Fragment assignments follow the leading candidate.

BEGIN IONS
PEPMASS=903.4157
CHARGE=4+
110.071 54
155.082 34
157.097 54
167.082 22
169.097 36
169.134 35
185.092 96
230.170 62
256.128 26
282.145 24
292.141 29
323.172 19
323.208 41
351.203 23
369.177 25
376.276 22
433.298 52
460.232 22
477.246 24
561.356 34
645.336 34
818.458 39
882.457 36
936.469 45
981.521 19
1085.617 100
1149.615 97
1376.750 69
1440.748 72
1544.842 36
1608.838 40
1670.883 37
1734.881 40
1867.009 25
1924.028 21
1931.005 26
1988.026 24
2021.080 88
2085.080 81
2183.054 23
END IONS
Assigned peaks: y1 +K[TMT6plex] 376.276, y2 +G 433.298, y3 +Q 561.356, y6 +SSM[Oxidation] 882.457, y7 +V 981.521, y9 +PA 1149.615, y12 +PGH 1440.748, y14 +PA 1608.838, y20 2183.054, b2 +[Acetyl]-AA 185.092, b3 +P 282.145, b4 +S 369.177, y6-CH4SO 818.458, y9-CH4SO 1085.617, y12-CH4SO 1376.750, y14-CH4SO 1544.842, y16-H3PO4 1734.881, y18-H3PO4 1931.005, y19-H3PO4 1988.026, y20-H3PO4 2085.080, b2-H2O 167.082, a2 157.097, internal PG 155.082, internal AP 169.097, internal APS 256.128, internal PGH 292.141, internal PAPG 323.172, internal PGPV 351.203, internal PAPGH 460.232, imm H 110.071, intact tag 230.170
Leading candidate: [Acetyl]-AAPSPSGGGGSGGGSGSGTPGPVGS[Phospho]PAPGHPAVSSM[Oxidation]QGK[TMT6plex] (0.60) / [Acetyl]-AAPSPSGGGGSGGGSGSGT[Phospho]PGPVGSPAPGHPAVSSM[Oxidation]QGK[TMT6plex] (0.10) / [Acetyl]-AAPSPSGGGGS[Phospho]GGGSGSGTPGPVGSPAPGHPAVSSM[Oxidation]QGK[TMT6plex] (0.05) / [Acetyl]-AAPSPS[Phospho]GGGGSGGGSGSGTPGPVGSPAPGHPAVSSM[Oxidation]QGK[TMT6plex] (0.05) / another sequence or form (0.20)
Localization is not certain.
Measured neutral mass: 3609.634 Da

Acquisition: The sample derives from Homo sapiens. Conditions of this sample: strain: SPC2 induced pluripotent stem cell line; material: iPSC-derived alveolar epithelial type 2 cells; time: day 113 of differentiation; medium: CK+DCI medium, 3D Matrigel alveolospheres. Proteins were proteolysed with trypsin. The mass spectrometer was Q Exactive HF-X. Multiply charged fragments may be listed at their singly charged m/z, since the data were charge-deconvoluted.